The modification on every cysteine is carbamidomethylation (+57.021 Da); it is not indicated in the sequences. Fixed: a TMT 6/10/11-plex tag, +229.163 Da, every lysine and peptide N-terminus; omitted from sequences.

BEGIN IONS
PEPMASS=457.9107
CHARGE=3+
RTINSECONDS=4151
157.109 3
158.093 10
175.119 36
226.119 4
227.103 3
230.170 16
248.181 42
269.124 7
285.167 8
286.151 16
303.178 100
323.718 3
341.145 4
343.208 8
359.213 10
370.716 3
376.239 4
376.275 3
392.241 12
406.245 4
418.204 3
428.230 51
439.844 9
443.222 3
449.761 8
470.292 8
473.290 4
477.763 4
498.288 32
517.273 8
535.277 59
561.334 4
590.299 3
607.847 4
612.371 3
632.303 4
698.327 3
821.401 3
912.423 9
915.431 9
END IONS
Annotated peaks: y2 at 303.178; b7^2 at 535.277; b5^2 at 428.230; y1 at 175.119; b2-NH3 at 498.288; intact tag at 230.170; y2-NH3 at 286.151; b1 at 359.213; y1-NH3 at 158.093; y4 at 517.273; y2-H2O at 285.167; int PQ at 226.119; int PQD at 341.145; y5 at 632.303; b6^2 at 477.763; b3 at 612.371; y1-H2O at 157.109; b8-H2O^2 at 590.299; y3 at 418.204; b4^2 at 370.716
Best candidate: ERPQDVDQR - 0.99
Mods: only the fixed ones
Chemical formula: C53[13C]4H95N18[15N]O20
Calculated monoisotopic mass: 1370.7105 Da
Error: -0.2 ppm
Explained intensity: 71%
Bond coverage: 7 of 8
Protein: RAC-alpha serine/threonine-protein kinase (AKT1, P31749)
Taxon: Homo sapiens
Observed mass: 1370.710 Da
Residues the ladder does not order: R2-P3

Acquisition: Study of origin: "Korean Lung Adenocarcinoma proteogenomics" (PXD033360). The sample material stems from Homo sapiens. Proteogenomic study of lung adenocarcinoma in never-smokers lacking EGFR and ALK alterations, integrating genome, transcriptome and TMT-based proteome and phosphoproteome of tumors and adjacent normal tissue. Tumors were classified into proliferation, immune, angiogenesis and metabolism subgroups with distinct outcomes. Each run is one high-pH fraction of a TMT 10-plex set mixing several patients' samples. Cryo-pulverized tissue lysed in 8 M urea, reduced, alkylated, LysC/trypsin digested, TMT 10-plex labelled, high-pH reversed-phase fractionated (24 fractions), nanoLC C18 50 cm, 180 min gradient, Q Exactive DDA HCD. The sample: material: lung tissue; clinical group: never-smoker lung adenocarcinoma without EGFR or ALK alteration; extract: tryptic peptides, high-pH reversed-phase fraction, global proteome; fraction: 23. The enzyme used for digestion was trypsin. Note that the data were acquired on Q Exactive with HCD fragmentation.